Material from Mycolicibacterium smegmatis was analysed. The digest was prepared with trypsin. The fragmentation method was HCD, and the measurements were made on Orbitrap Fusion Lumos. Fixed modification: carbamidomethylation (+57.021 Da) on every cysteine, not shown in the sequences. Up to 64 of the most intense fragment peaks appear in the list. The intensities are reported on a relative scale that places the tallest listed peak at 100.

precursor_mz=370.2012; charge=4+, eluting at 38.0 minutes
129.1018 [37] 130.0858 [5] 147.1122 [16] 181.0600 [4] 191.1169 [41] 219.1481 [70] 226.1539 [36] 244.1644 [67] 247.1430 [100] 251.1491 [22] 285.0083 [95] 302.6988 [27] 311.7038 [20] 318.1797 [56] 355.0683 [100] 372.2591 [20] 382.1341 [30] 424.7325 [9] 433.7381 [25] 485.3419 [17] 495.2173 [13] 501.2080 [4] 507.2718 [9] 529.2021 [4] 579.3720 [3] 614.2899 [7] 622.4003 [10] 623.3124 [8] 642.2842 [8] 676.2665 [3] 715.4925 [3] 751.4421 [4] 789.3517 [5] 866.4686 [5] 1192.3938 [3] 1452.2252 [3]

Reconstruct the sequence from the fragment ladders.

The precursor at m/z 370.2012 with charge 4+ has a neutral mass of 1476.776 Da.

Take water plus a proton (19.018) as the start and read the y series from the C-terminus:
y1 147.1122: +128.0944 = K
y2 244.1644: +97.0522 = P
y3 372.2591: +128.0947 = K
y4 485.3419: +113.0828 = L/I
y5 622.4003: +137.0584 = H
y6 751.4421: +129.0418 = E
y7 866.4686: +115.0265 = D
From the final y ion to the full peptide (MH+): 611.31 = unidentified residues

b ladder, read from the N-terminal end, beginning with a proton (1.007):
b2 247.1430: +246.1357 = a gap consistent with F + V
b3 318.1797: +71.0367 = A

Given the precursor mass, the b ion at 318.1797 and the y ion at 866.4686 break bonds that are 294.14 apart: a gap consistent with F + F

From these steps alone: [246.1357 Da]A[294.14 Da]DEHLKPK. L stands for leucine or isoleucine, which have the same mass.

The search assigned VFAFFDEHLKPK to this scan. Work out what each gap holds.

246.1357: VF, 246.137 by calculation
294.14: FF, 294.137 by calculation
Peptide mass: 1476.777 Da (calculated).

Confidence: confident
Explained peaks: 129.1018 y1-H2O, 130.0858 y1-NH3, 147.1122 y1, 219.1481 a2, 226.1539 y2-H2O, 244.1644 y2, 247.1430 b2, 251.1491 y6+++, 311.7038 y5++, 318.1797 b3, 372.2591 y3, 382.1341 internal DEH, 424.7325 y7-H2O++, 433.7381 y7++, 485.3419 y4, 495.2173 internal DEHL, 507.2718 y8++, 529.2021 internal FDEH, 622.4003 y5, 751.4421 y6, 866.4686 y7